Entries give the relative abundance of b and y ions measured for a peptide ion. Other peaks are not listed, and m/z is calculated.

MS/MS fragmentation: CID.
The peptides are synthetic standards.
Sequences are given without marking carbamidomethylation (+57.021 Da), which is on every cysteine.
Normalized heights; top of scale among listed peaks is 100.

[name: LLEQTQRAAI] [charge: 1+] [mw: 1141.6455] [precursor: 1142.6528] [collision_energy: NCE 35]
mass/charge, I, assignment
430.277, 3, y4+
484.277, 2, b4+
558.336, 3, y5+
585.324, 4, b5+
659.383, 6, y6+
713.383, 4, b6+
787.442, 57, y7+
869.484, 38, b7+
916.485, 4, y8+
940.521, 11, b8+
1011.558, 18, b9+
1029.569, 100, y9+

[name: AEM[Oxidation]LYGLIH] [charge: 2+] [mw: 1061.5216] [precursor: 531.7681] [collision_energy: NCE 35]
mass/charge, I, assignment
156.077, 5, y1+
201.087, 17, b2+
269.161, 13, y2+
348.122, 30, b3+
382.245, 9, y3+
431.728, 100, y7++
439.266, 87, y4+
461.206, 33, b4+
496.250, 11, y8++
602.330, 75, y5+
624.270, 45, b5+
681.291, 8, b6+
715.414, 57, y6+
794.375, 10, b7+
862.449, 55, y7+
907.459, 8, b8+

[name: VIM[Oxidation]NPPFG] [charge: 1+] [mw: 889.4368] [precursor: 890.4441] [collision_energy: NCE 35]
mass/charge, I, assignment
320.160, 9, y3+
360.195, 1, b3+
417.213, 100, y4+
474.238, 4, b4+
531.256, 33, y5+
571.291, 8, b5+
668.344, 2, b6+
678.292, 18, y6+
791.376, 1, y7+
815.412, 44, b7+

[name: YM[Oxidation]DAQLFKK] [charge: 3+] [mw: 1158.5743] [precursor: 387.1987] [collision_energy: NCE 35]
mass/charge, I, assignment
147.113, 16, y1+
211.642, 3, y3++
268.184, 11, y4++
275.208, 6, y2+
311.106, 18, b2+
332.213, 3, y5++
367.732, 48, y6++
422.276, 48, y3+
425.245, 100, y7++
426.133, 61, b3+
497.170, 13, b4+
498.763, 95, y8++
507.242, 8, b8++
535.360, 34, y4+
625.229, 23, b5+
663.419, 2, y5+
734.456, 2, y6+
738.313, 3, b6+
885.381, 2, b7+

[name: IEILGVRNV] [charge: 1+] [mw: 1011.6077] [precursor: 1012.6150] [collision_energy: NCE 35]
mass/charge, I, assignment
356.218, 4, b3+
388.230, 2, y3+
469.302, 2, b4+
487.299, 1, y4+
526.324, 3, b5+
544.320, 4, y5+
625.392, 5, b6+
657.404, 4, y6+
770.488, 100, y7+
781.493, 27, b7+
895.536, 19, b8+
899.531, 2, y8+

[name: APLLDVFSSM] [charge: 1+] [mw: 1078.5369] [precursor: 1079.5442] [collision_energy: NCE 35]
mass/charge, I, assignment
324.122, 7, y3+
395.265, 6, b4+
471.191, 4, y4+
510.292, 44, b5+
570.259, 6, y5+
609.361, 97, b6+
685.286, 25, y6+
756.429, 100, b7+
798.370, 16, y7+
843.461, 50, b8+
911.454, 5, y8+
930.493, 60, b9+
1008.507, 6, y9+

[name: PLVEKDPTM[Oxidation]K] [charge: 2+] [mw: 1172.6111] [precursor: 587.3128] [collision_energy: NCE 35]
mass/charge, I, assignment
211.144, 13, b2+
294.148, 2, y2+
310.213, 7, b3+
439.255, 12, b4+
440.742, 2, b8++
482.244, 24, y8++
492.249, 100, y4+
514.260, 5, b9++
538.786, 12, y9++
567.350, 14, b5+
607.276, 12, y5+
682.377, 93, b6+
735.371, 13, y6+
864.413, 19, y7+
880.477, 2, b8+
963.482, 30, y8+
1027.513, 4, b9+
1076.566, 1, y9+

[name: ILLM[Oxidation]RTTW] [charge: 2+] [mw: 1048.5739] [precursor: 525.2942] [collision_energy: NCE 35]
mass/charge, I, assignment
205.097, 25, y1+
227.175, 33, b2+
306.145, 9, y2+
340.259, 6, b3+
407.193, 3, y3+
412.210, 49, y6++
423.249, 10, b7++
468.752, 13, y7++
487.295, 6, b4+
563.294, 9, y4+
643.396, 6, b5+
710.329, 24, y5+
744.444, 13, b6+
823.413, 100, y6+
845.491, 49, b7+
936.497, 9, y7+

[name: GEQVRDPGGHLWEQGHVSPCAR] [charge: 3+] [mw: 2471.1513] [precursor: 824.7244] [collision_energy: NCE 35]
mass/charge, I, assignment
413.703, 3, y7++
414.198, 1, b4+
442.214, 2, y8++
503.239, 22, y4+
506.243, 4, y9++
517.244, 13, b10++
570.299, 5, b5+
573.786, 20, b11++
590.271, 35, y5+
663.804, 13, y11++
666.826, 9, b12++
685.326, 92, b6+
689.340, 21, y6+
720.346, 11, y12++
731.347, 17, b13++
782.379, 7, b7+
788.875, 12, y13++
795.376, 24, b14++
817.386, 11, y14++
839.401, 2, b8+
845.897, 2, y15++
883.420, 23, y8+
892.417, 27, b16++
894.423, 100, y16++
896.422, 7, b9+
941.951, 32, b17++
951.937, 4, y17++
985.467, 15, b18++
1011.479, 15, y9+
1029.987, 2, y18++
1033.481, 8, b10+
1114.009, 2, b20++
1140.521, 15, y10+
1143.551, 2, y20++
1146.565, 9, b11+
1149.527, 5, b21++
1326.601, 11, y11+
1332.644, 2, b12+
1439.685, 2, y12+
1461.687, 2, b13+

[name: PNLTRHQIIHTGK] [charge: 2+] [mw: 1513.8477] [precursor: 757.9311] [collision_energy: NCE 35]
mass/charge, I, assignment
305.182, 23, y3+
334.708, 2, y6++
424.230, 21, b7++
442.241, 30, y4+
480.772, 10, b8++
537.314, 30, b9++
555.325, 28, y5+
582.336, 15, b5+
595.841, 5, y10++
605.844, 39, b10++
652.383, 10, y11++
656.368, 34, b11++
668.409, 13, y6+
684.878, 48, b12++
709.405, 13, y12++
719.395, 16, b6+
796.468, 7, y7+
847.453, 18, b7+
933.526, 18, y8+
960.537, 48, b8+
1073.621, 100, b9+
1089.628, 2, y9+
1190.675, 3, y10+
1210.680, 41, b10+
1311.728, 2, b11+

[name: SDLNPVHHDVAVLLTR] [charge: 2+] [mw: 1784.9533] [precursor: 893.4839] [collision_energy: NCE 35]
mass/charge, I, assignment
389.251, 2, y3+
430.193, 2, b4+
502.335, 6, y4+
512.301, 4, y9++
527.246, 2, b5+
580.830, 19, y10++
593.286, 1, b11++
601.403, 4, y5+
626.314, 4, b6+
630.365, 1, y11++
642.820, 2, b12++
672.440, 8, y6+
678.891, 45, y12++
699.362, 2, b13++
735.912, 14, y13++
755.904, 1, b14++
763.373, 16, b7+
771.509, 17, y7+
792.454, 100, y14++
849.968, 2, y15++
886.536, 18, y8+
900.432, 2, b8+
1015.459, 10, b9+
1023.595, 54, y9+
1114.528, 4, b10+
1160.653, 39, y10+
1185.565, 3, b11+
1259.722, 4, y11+
1284.633, 5, b12+
1356.775, 14, y12+
1397.717, 2, b13+
1510.801, 2, b14+

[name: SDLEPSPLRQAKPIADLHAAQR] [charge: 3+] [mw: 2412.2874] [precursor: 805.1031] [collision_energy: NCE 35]
mass/charge, I, assignment
316.150, 4, b3+
348.201, 1, y6++
374.215, 3, y3+
441.233, 2, y8++
445.193, 13, b4+
542.246, 2, b5+
546.301, 26, y10++
562.291, 1, b10++
582.311, 15, y5+
597.809, 3, b11++
610.349, 5, y11++
629.278, 3, b6+
645.867, 1, y12++
661.857, 5, b12++
695.395, 22, y6+
709.897, 8, y13++
726.330, 3, b7+
766.925, 5, b14++
787.947, 25, y14++
810.422, 6, y7+
839.415, 1, b8+
844.489, 2, y15++
859.957, 12, b16++
881.459, 18, y8+
893.016, 5, y16++
916.499, 6, b17++
936.532, 4, y17++
985.029, 100, b18++
994.543, 7, y9+
995.516, 4, b9+
1020.547, 4, b19++
1049.579, 7, y19++
1056.066, 4, b20++
1091.596, 68, y10+
1120.095, 4, b21++
1123.574, 3, b10+
1194.611, 19, b11+
1219.691, 2, y11+
1322.706, 16, b12+

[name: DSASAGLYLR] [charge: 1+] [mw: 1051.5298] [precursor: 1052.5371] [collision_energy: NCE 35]
mass/charge, I, assignment
602.278, 2, b7+
621.372, 1, y5+
692.409, 3, y6+
765.341, 1, b8+
779.441, 2, y7+
850.478, 3, y8+
937.510, 100, y9+